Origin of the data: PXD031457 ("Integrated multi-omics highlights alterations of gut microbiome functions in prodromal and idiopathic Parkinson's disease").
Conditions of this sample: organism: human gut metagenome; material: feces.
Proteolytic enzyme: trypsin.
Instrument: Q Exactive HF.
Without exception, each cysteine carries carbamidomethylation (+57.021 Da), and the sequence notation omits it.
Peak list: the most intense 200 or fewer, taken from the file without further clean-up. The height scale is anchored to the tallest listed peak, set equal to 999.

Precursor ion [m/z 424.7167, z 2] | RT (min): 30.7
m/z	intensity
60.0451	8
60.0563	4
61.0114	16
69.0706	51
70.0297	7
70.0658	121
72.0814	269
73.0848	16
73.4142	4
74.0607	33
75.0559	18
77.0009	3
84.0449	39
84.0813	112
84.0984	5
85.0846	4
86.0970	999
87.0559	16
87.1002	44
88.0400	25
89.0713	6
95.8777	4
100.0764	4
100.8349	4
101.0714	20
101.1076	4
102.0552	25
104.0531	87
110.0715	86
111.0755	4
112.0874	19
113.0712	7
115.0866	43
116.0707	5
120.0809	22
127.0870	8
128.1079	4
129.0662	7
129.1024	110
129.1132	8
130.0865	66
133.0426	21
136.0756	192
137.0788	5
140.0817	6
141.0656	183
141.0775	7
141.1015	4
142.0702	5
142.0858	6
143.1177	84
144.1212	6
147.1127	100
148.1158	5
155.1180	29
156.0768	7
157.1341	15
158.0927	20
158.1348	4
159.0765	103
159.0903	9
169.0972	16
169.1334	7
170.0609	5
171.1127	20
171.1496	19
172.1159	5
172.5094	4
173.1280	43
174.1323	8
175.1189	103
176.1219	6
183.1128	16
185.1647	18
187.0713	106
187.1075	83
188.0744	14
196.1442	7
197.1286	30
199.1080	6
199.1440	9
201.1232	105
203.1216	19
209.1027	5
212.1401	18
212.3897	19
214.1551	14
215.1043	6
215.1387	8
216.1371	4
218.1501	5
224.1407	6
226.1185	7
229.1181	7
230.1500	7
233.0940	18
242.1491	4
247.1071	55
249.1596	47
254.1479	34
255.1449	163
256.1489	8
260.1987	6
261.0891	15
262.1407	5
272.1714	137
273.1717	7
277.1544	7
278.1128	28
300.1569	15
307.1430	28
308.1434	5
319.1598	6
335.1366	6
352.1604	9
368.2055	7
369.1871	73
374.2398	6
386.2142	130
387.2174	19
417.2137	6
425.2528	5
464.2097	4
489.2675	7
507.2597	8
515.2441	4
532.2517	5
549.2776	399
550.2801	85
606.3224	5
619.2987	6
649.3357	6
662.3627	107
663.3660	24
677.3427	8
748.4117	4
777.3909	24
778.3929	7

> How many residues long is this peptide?
Residues: 7.

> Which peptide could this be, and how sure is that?
- ADLYNPR, probability 0.99

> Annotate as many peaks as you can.
imm(P) at 70.0658, imm(L/I) at 86.0970, imm(N) at 87.0559, imm(L/I) M+1 at 87.1002, imm(D) at 88.0400, imm(R-NH3) at 112.0874, imm(R) at 129.1132, imm(Y) at 136.0756, imm(Y) M+1 at 137.0788, y1-NH3 at 158.0927, a2 at 159.0765, y1 at 175.1189, y1 M+1 at 176.1219, b2 at 187.0713, b2 M+1 at 188.0744, internal-DL-CO at 201.1232, internal-DL at 229.1181, internal-LY-CO at 249.1596, y2-NH3 at 255.1449, y2-NH3 M+1 at 256.1489, y2 at 272.1714, y2 M+1 at 273.1717, internal-LY at 277.1544, internal-YN at 278.1128, b3 at 300.1569, y3-H2O at 368.2055, y3-NH3 at 369.1871, y3 at 386.2142, y3 M+1 at 387.2174, y4-NH3 at 532.2517, y4 at 549.2776, y4 M+1 at 550.2801, y5 at 662.3627, y5 M+1 at 663.3660, y6 at 777.3909, y6 M+1 at 778.3929

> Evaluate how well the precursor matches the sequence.
Against the calculated m/z of 424.7167, the error is 0.0 ppm.

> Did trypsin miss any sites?
No.